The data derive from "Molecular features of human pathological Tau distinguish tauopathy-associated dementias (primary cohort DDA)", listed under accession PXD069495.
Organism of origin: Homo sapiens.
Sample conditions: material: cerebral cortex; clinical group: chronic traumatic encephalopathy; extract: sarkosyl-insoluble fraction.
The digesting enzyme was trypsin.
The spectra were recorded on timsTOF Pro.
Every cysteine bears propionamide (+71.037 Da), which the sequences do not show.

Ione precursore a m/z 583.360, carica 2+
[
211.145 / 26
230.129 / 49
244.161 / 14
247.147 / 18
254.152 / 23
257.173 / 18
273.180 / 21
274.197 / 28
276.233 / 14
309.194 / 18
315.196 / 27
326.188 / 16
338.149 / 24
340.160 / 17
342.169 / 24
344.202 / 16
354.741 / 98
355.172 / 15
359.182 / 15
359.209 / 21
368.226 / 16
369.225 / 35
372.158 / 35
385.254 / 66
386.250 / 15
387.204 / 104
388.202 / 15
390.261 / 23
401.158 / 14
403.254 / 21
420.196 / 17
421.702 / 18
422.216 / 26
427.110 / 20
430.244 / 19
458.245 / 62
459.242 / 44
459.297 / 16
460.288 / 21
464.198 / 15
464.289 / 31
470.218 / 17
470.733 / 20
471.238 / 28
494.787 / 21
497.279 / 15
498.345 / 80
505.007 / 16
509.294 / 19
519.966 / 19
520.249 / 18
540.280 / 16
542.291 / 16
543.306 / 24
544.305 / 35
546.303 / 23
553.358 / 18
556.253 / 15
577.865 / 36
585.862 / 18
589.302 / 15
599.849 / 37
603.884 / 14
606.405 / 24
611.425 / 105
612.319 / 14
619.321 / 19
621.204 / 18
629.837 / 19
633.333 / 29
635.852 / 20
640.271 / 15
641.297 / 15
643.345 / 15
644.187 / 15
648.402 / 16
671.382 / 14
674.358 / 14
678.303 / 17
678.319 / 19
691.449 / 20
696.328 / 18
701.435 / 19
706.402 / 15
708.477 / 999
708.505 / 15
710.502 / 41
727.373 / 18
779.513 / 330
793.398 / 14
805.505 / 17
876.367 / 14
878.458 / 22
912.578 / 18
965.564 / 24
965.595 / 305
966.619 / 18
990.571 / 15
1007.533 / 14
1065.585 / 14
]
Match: TVWAPLLPLR 0.99
Modifications: none
Matched intensity: 57%
Backbone bonds with an ion: 6 of 9
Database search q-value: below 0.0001
Protein match: Transmembrane protein 132A (TMEM132A, Q24JP5)
Residues: 489-498
Species: Homo sapiens
Observed mass: 1164.705 Da
Specificity: one end was not made by the enzyme
Residues the ladder does not order: T1-V2, P8-R10
Fragment annotation: 385.25 (y3), 498.35 (y4), 611.43 (y5), 708.48 (y6), 354.74 (y6^2), 779.51 (y7), 390.26 (y7^2), 965.60 (y8), 387.20 (b3), 458.25 (b4), 368.23 (y3-17), 691.45 (y6-17), 359.21 (a3), 430.24 (a4), 211.15 (internal PL)